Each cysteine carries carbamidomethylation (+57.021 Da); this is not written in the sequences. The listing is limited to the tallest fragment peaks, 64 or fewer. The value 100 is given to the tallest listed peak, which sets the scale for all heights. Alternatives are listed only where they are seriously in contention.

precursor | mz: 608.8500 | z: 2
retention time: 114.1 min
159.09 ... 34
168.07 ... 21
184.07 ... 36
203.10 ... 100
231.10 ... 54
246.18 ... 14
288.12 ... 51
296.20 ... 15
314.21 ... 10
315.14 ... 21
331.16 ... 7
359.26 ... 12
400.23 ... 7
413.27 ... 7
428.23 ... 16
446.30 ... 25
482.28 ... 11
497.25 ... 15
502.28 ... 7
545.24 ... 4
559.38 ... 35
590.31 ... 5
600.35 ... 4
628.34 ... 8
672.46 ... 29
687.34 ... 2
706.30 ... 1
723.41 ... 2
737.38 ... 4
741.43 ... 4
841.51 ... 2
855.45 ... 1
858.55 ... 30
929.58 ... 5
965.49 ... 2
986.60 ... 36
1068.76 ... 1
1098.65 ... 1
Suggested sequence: TEGAWILSLVK
P(correct): 0.99
Mods: none; Elemental formula: C57H93N13O16; Theoretical neutral mass: 1215.6863 Da; Explained intensity: 77%; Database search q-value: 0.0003; Source protein: Plasminogen (LOC106571394, A0A1S3MAB2); Protein positions: 28-38; Order not fixed by the main ion series: T1-E2, V10-K11
Peak identities:
159.09	immonium W
203.10	a2
231.10	b2
246.18	y2
288.12	b3
296.20	int(ILS-H2O)
314.21	int(ILS)
315.14	int(GAW)
359.26	y3
428.23	int(GAWI)
446.30	y4
545.24	b5
559.38	y5
672.46	y6
841.51	y7-NH3
858.55	y7
929.58	y8
986.60	y9

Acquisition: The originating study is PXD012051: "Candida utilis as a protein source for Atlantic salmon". The sample comes from Salmo salar. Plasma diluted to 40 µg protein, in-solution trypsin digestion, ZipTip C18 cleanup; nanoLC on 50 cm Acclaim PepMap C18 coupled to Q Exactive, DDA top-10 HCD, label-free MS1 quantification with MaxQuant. Sample details: material: blood plasma. Proteins were proteolysed with trypsin. Instrument used: Q Exactive.